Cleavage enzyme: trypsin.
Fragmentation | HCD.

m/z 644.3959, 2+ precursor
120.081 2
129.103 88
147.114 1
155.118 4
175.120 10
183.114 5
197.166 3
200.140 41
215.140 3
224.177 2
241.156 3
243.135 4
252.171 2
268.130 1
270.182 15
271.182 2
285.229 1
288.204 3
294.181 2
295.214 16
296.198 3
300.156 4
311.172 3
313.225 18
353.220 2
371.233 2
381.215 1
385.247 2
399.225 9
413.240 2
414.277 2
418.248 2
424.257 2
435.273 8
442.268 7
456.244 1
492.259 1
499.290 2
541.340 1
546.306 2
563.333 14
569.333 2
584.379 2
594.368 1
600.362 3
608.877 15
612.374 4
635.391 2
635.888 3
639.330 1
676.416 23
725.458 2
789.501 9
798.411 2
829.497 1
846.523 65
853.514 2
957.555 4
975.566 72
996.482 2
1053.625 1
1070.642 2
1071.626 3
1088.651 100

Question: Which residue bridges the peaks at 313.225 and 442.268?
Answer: That is a gap of 129.043, so it matches glutamine (Q) with deamidation (residue mass 129.043).

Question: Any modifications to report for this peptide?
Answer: Yes. To report: deamidation on Q4.

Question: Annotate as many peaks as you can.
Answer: 175.12 (y1+) | 288.20 (y2+) | 435.27 (y3+) | 563.33 (y4+) | 676.42 (y5+) | 789.50 (y6+) | 846.52 (y7+) | 975.57 (y8+) | 1088.65 (y9+) | 608.88 (y10++) | 200.14 (b2+) | 313.23 (b3+) | 442.27 (b4+) | 499.29 (b5+) | 612.37 (b6+) | 725.46 (b7+) | 853.51 (b8+) | 418.25 (y3-NH3+) | 546.31 (y4-NH3+) | 829.50 (y7-NH3+) | 1071.63 (y9-NH3+) | 600.36 (y10-NH3++) | 183.11 (b2-NH3+) | 295.21 (b3-H2O+) | 296.20 (b3-NH3+) | 424.26 (b4-H2O+) | 594.37 (b6-H2O+) | 285.23 (a3+) | 584.38 (a6+) | 635.39 (precursor-H2O++) | 635.89 (precursor-NH3++) | 215.14 (internal LQ(deam)-CO) | 243.14 (internal LQ(deam)) | 300.16 (internal LQ(deam)G) | 371.23 (internal KLQ(deam)) | 413.24 (internal LQ(deam)GL) | 120.08 (imm F)

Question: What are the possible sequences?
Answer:
- AKLQ(deam)GLLQFLR 99%

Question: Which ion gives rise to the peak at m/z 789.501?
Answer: For m/z 789.501, the assignment is y6+: the last 6 residues (LLQFLR), charge 1+.